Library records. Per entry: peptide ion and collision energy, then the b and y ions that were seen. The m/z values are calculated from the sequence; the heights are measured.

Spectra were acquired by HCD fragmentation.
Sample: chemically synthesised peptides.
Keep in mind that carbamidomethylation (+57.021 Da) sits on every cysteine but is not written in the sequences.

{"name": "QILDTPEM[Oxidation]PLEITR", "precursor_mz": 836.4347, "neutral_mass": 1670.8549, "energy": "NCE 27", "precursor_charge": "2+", "peaks": [[1101.561, 1000, "y9+"], [551.284, 450, "y9++"], [242.150, 370, "b2+"], [728.430, 350, "y6+"], [1430.720, 330, "y12+"], [1317.635, 320, "y11+"], [1202.609, 260, "y10+"], [601.808, 170, "y10++"], [571.309, 140, "b5+"], [355.234, 120, "b3+"], [389.251, 110, "y3+"], [470.261, 100, "b4+"], [875.466, 100, "y7+"], [276.167, 90, "y2+"], [518.293, 70, "y4+"], [715.863, 60, "y12++"], [1004.508, 60, "y8+"], [175.119, 30, "y1+"], [944.439, 30, "b8+"], [797.404, 20, "b7+"], [631.377, 10, "y5+"]]}

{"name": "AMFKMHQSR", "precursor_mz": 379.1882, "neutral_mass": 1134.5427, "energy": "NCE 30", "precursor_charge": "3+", "peaks": [[658.309, 1000, "y5+"], [527.268, 610, "y4+"], [467.240, 390, "y7++"], [393.706, 370, "y6++"], [390.210, 260, "y3+"], [786.404, 170, "y6+"], [175.119, 160, "y1+"], [264.138, 150, "y4++"], [262.151, 130, "y2+"], [329.658, 130, "y5++"], [532.760, 80, "y8++"], [203.085, 60, "b2+"], [933.472, 30, "y7+"]]}

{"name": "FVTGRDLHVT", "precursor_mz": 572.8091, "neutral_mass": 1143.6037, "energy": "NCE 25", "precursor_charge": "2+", "peaks": [[463.746, 1000, "b8++"], [513.280, 660, "b9++"], [449.741, 350, "y8++"], [499.275, 160, "y9++"], [898.474, 130, "y8+"], [926.484, 130, "b8+"], [676.341, 100, "b6+"], [789.425, 80, "b7+"], [469.277, 70, "y4+"], [247.144, 60, "b2+"], [356.193, 40, "y3+"], [110.071, 30, "H immonium"], [219.134, 30, "y2+"], [120.066, 20, "y1+"], [797.426, 20, "y7+"]]}

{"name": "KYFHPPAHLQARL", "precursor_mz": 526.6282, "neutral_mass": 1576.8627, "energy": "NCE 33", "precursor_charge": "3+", "peaks": [[501.796, 1000, "y9++"], [453.269, 200, "y8++"], [1002.584, 180, "y9+"], [600.383, 170, "y5+"], [487.299, 160, "y4+"], [576.293, 130, "b4+"], [570.325, 120, "y10++"], [369.224, 110, "y6++"], [725.391, 100, "y12++"], [905.532, 100, "y8+"], [132.102, 70, "y1+"], [489.751, 50, "b8++"], [737.442, 50, "y6+"], [359.240, 40, "y3+"], [421.221, 40, "b7++"], [643.859, 40, "y11++"], [808.479, 40, "y7+"], [292.166, 30, "b2+"], [841.436, 30, "b7+"], [404.743, 20, "y7++"], [439.234, 20, "b3+"], [610.322, 20, "b10++"], [546.293, 10, "b9++"], [673.346, 10, "b5+"]]}

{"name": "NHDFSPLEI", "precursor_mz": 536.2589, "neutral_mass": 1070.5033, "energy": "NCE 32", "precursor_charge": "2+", "peaks": [[601.237, 1000, "b5+"], [811.373, 400, "b7+"], [132.102, 380, "y1+"], [252.109, 280, "b2+"], [367.136, 250, "b3+"], [514.204, 210, "b4+"], [940.416, 170, "b8+"], [349.648, 150, "b6++"], [261.145, 70, "y2+"], [698.289, 70, "b6+"], [471.281, 50, "y4+"], [301.122, 30, "b5++"]]}

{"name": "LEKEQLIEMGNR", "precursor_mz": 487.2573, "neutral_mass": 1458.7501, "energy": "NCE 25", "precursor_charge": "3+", "peaks": [[606.266, 1000, "y5+"], [741.414, 460, "b6+"], [477.224, 420, "y4+"], [346.183, 260, "y3+"], [609.319, 180, "y10++"], [719.350, 180, "y6+"], [673.840, 140, "y11++"], [371.211, 120, "b6++"], [628.330, 120, "b5+"], [243.134, 100, "b2+"], [360.179, 50, "y6++"], [854.498, 50, "b7+"], [427.753, 40, "b7++"], [492.274, 40, "b8++"], [239.116, 30, "y4++"], [983.541, 30, "b8+"], [175.119, 20, "y1+"], [289.162, 20, "y2+"], [314.669, 20, "b5++"], [832.435, 20, "y7+"], [303.637, 10, "y5++"], [500.271, 10, "b4+"]]}

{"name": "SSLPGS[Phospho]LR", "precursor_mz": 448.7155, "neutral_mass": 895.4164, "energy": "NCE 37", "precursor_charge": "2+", "peaks": [[175.119, 1000, "y1+"], [305.141, 820, "y5++"], [288.203, 420, "y2+"], [175.071, 360, "b2+"], [609.276, 120, "y5+"], [512.223, 70, "y4+"]]}

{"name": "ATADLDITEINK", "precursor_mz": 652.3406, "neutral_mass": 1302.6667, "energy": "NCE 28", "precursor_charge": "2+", "peaks": [[832.441, 1000, "y7+"], [1131.589, 810, "y10+"], [1060.552, 630, "y9+"], [604.330, 510, "y5+"], [173.092, 460, "b2+"], [945.525, 460, "y8+"], [717.414, 400, "y6+"], [359.156, 320, "b4+"], [261.156, 270, "y2+"], [374.240, 170, "y3+"], [503.282, 140, "y4+"], [587.267, 110, "b6+"], [472.240, 100, "b5+"], [147.113, 60, "y1+"], [244.129, 60, "b3+"], [700.351, 40, "b7+"], [1043.526, 40, "b10+"], [1232.637, 30, "y11+"], [473.266, 20, "y8++"], [616.822, 20, "y11++"], [801.399, 20, "b8+"], [930.441, 20, "b9+"]]}

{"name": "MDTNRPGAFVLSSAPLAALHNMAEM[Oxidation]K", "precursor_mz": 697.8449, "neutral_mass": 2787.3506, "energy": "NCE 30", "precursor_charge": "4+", "peaks": [[671.336, 1000, "y12++"], [793.887, 710, "y15++"], [990.446, 540, "b9+"], [1089.515, 440, "b10+"], [850.429, 410, "y16++"], [495.727, 360, "b9++"], [545.261, 310, "b10++"], [750.371, 290, "y14++"], [843.378, 230, "b8+"], [706.855, 210, "y13++"], [876.370, 190, "y7+"], [247.075, 160, "b2+"], [1060.491, 160, "y9+"], [294.148, 150, "y2+"], [601.803, 130, "b11++"], [147.113, 110, "y1+"], [1131.529, 110, "y10+"], [618.266, 100, "b5+"], [1341.665, 100, "y12+"], [447.893, 90, "y12+++"], [989.454, 90, "y8+"], [422.193, 70, "b8++"], [566.268, 70, "y10++"], [567.288, 60, "y16+++"], [622.810, 60, "y11++"], [739.311, 60, "y6+"], [776.405, 60, "y22+++"], [900.459, 60, "b18++"], [1202.599, 60, "b11+"], [645.319, 50, "b12++"], [899.963, 50, "y17++"], [1244.613, 50, "y11+"], [494.228, 30, "y4+"], [423.191, 20, "y3+"], [649.334, 20, "y18+++"], [814.419, 20, "y23+++"], [881.422, 20, "b25+++"], [973.497, 20, "y18++"], [348.122, 10, "b3+"]]}

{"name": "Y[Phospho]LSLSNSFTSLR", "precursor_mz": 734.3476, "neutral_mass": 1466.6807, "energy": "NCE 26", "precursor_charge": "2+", "peaks": [[911.458, 1000, "y8+"], [1111.574, 710, "y10+"], [357.121, 420, "b2+"], [444.153, 350, "b3+"], [1024.542, 350, "y9+"], [824.426, 280, "y7+"], [710.383, 200, "y6+"], [476.283, 160, "y4+"], [375.235, 140, "y3+"], [623.351, 140, "y5+"], [175.119, 80, "y1+"], [556.291, 60, "y10++"], [557.237, 50, "b4+"], [288.203, 40, "y2+"], [644.269, 40, "b5+"], [512.775, 30, "y9++"], [456.233, 20, "y8++"], [612.833, 10, "y11++"]]}

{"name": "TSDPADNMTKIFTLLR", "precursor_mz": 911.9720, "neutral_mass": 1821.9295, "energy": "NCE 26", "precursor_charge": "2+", "peaks": [[760.419, 1000, "y13++"], [817.932, 130, "y14++"], [649.403, 70, "y5+"], [991.630, 60, "y8+"], [1236.713, 60, "y10+"], [587.231, 50, "b6+"], [762.487, 50, "y6+"], [618.860, 40, "y10++"], [175.119, 30, "y1+"], [676.374, 30, "y11++"], [861.448, 30, "y15++"], [1122.670, 30, "y9+"], [502.335, 20, "y4+"], [832.314, 20, "b8+"], [890.582, 20, "y7+"], [1174.541, 20, "b11+"], [1351.740, 20, "y11+"], [304.114, 10, "b3+"], [472.204, 10, "b5+"], [1519.830, 10, "y13+"]]}

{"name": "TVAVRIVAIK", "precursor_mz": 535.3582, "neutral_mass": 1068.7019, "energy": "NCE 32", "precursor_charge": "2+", "peaks": [[810.520, 1000, "b8+"], [923.604, 680, "b9+"], [147.113, 630, "y1+"], [869.593, 600, "y8+"], [201.123, 280, "b2+"], [739.482, 190, "b7+"], [260.197, 180, "y2+"], [331.234, 120, "y3+"], [435.300, 100, "y8++"], [484.834, 80, "y9++"], [798.556, 80, "y7+"], [272.160, 70, "b3+"], [405.763, 70, "b8++"], [527.330, 60, "b5+"], [640.414, 60, "b6+"], [699.488, 60, "y6+"], [370.245, 50, "b7++"], [430.302, 30, "y4+"], [320.711, 20, "b6++"], [543.386, 20, "y5+"], [968.661, 20, "y9+"]]}